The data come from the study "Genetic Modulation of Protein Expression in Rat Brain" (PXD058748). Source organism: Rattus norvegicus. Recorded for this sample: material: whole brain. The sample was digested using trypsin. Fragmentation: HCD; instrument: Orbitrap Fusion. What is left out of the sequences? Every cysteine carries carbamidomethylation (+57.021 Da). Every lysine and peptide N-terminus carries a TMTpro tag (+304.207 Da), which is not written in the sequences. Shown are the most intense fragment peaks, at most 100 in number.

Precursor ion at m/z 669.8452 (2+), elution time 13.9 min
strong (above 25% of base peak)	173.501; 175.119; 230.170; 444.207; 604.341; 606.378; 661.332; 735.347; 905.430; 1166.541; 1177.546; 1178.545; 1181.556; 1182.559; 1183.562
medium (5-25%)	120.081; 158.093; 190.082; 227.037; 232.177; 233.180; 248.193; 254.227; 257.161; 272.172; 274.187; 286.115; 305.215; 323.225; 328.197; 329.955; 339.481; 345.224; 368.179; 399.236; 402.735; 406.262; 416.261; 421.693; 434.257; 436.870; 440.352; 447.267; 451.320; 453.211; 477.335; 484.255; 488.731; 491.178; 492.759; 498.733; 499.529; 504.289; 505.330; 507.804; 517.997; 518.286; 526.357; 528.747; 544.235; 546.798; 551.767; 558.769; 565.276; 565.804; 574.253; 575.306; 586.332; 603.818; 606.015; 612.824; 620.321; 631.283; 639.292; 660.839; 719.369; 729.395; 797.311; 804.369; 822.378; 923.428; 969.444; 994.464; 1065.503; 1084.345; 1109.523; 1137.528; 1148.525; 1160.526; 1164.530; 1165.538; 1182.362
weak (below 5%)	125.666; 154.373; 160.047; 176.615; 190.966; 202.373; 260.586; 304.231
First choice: EGEDSTAAVR
ID confidence: very high, 99%
Modified residues: only the fixed ones
Calculated mass: 1337.6748 Da
Error: +0.8 ppm
Share of listed intensity explained: 31%
Bonds covered: 8 of 9
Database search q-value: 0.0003
Protein: Na(+)/dicarboxylate cotransporter 3 (Slc13a3, Q9Z0Z5)
Protein positions: 175-184
Observed mass: 1337.676 Da
What each peak is:
158.093 y1-NH3+
175.119 y1+
257.161 y2-NH3+
274.187 y2+
305.215 cleaved tag
328.197 y3-NH3+
345.224 y3+
399.236 y4-NH3+
406.262 a1+
416.261 y4+
434.257 b1+
586.332 y6-H2O+
604.341 y6+
620.321 b3+
660.839 parent-H2O++
661.332 parent-NH3++
719.369 y7+
735.347 b4+
804.369 b5-H2O+
822.378 b5+
905.430 y9+
923.428 b6+
994.464 b7+
1065.503 b8+